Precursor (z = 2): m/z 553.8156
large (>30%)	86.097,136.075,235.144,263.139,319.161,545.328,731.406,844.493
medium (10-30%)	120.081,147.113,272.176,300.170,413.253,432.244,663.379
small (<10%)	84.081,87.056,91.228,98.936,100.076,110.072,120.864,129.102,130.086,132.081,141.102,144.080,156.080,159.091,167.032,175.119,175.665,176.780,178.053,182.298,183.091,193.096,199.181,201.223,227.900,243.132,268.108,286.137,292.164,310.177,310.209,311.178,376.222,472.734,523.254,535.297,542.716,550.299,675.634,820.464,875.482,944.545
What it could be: {"YVLWLID[Carbamidomethyl]K": "45%", "YVLWIID[Carbamidomethyl]K": "45%"}
Mass alone cannot separate the I and L versions.
Precursor neutral mass: 1105.617 Da
What each peak is for the leading candidate: 84.081 imm(K-NH3), 86.097 imm(L/I), 129.102 y1-H2O+, 130.086 y1-NH3+, 136.075 imm(Y), 147.113 y1+, 159.091 imm(W), 235.144 a2+, 263.139 b2+, 272.176 int(LW-CO), 286.137 int(ID[Carbamidomethyl]), 300.170 int(LW), 319.161 y2+, 376.222 b3+, 413.253 int(LWL), 432.244 y3+, 545.328 y4+, 731.406 y5+, 844.493 y6+

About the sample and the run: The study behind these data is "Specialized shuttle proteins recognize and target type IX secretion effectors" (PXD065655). The origin of the sample is Flavobacterium johnsoniae. Sample details: strain: CJ1827 (streptomycin-resistant derivative of ATCC 17061); material: cell lysate; medium: Casitone Yeast Extract (CYE); extract: anti-GFP co-immunoprecipitation after DSSO cross-linking. enzyme=trypsin. MS used: Q Exactive Plus. Fragments with a clear isotope pattern were recalculated as singly charged ions.